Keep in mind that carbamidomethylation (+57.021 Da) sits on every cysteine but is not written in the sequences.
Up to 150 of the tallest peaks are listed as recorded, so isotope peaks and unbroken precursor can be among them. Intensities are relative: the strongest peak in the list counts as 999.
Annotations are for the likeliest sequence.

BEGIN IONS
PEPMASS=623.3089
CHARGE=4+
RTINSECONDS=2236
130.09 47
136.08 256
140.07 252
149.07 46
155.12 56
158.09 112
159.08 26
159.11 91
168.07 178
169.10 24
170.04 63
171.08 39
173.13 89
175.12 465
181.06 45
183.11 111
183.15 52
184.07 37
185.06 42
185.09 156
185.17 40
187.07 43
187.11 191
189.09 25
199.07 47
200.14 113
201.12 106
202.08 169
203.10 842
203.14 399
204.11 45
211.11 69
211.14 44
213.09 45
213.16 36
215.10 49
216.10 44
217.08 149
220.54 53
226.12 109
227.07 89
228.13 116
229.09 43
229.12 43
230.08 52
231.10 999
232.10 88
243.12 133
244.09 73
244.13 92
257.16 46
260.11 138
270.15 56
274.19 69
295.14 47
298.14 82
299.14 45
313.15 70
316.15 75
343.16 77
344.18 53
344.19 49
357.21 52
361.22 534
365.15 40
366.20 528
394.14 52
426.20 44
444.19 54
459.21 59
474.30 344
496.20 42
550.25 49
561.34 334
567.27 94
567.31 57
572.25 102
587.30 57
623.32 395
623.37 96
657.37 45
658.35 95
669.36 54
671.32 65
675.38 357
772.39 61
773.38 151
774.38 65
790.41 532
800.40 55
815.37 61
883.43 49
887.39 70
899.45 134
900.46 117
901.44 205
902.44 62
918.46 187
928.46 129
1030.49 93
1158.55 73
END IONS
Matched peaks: 175.12 -> y_1 | 274.19 -> y_2 | 361.22 -> y_3 | 474.30 -> y_4 | 561.34 -> y_5 | 675.38 -> y_6 | 790.41 -> y_7 | 918.46 -> y_8 | 231.10 -> b_2 | 344.18 -> b_3 | 459.21 -> b_4 | 587.30 -> b_5 | 899.45 -> b_8 | 1030.49 -> b_9 | 1158.55 -> b_10 | 158.09 -> y_1-NH3 | 257.16 -> y_2-NH3 | 344.19 -> y_3-NH3 | 657.37 -> y_6-H2O | 658.35 -> y_6-NH3 | 772.39 -> y_7-H2O | 773.38 -> y_7-NH3 | 901.44 -> y_8-NH3 | 213.09 -> b_2-H2O | 671.32 -> b_12-NH3 2+ | 203.10 -> a_2 | 159.11 -> int. SV-CO | 169.10 -> int. SV-H2O | 173.13 -> int. VT-CO | 183.11 -> int. VT-H2O | 184.07 -> int. NS-H2O | 185.09 -> int. PS | 187.11 -> int. SV | 189.09 -> int. TD-CO | 199.07 -> int. TD-H2O | 200.14 -> int. QV-CO | 201.12 -> int. VT | 202.08 -> int. NS | 215.10 -> int. DV | 216.10 -> int. SQ | 217.08 -> int. TD | 228.13 -> int. QV | 229.12 -> int. ID | 230.08 -> int. DN | 244.09 -> int. QD | 244.13 -> int. DK | 260.11 -> int. QM | 295.14 -> int. PSQ-H2O | 298.14 -> int. VTD-H2O | 313.15 -> int. PSQ | 316.15 -> int. VTD | 343.16 -> int. DVQ | 357.21 -> int. IDK | 444.19 -> int. PSQM | 572.25 -> int. PSQMQ | 204.11 -> a_2 isotope | 232.10 -> b_2 isotope | 774.38 -> y_7-NH3 isotope | 900.46 -> b_8 isotope | 902.44 -> y_8-NH3 isotope
Leading candidate: TEIDKPSQMQVTDVQDNSISVR
Probability correct: 99%
PTMs: none | Elemental formula: C102H172N30O40S | Calculated monoisotopic mass: 2489.2068 Da | Mass error: -0.1 ppm | Matched intensity: 68% | Bonds covered: 15 of 21 | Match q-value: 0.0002 | Neutral mass: 2489.206 Da | Order taken from the database: T1-E2, P6-Q8, V11-V14

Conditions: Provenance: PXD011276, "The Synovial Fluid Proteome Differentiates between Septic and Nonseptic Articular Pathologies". The specimen is from Equus caballus. Experimental condition: material: synovial fluid; health: osteoarthritis; extract: ProteoMiner low-abundance protein enrichment, on-bead tryptic digest. Cleavage enzyme: trypsin. For these measurements the instrument was Q Exactive.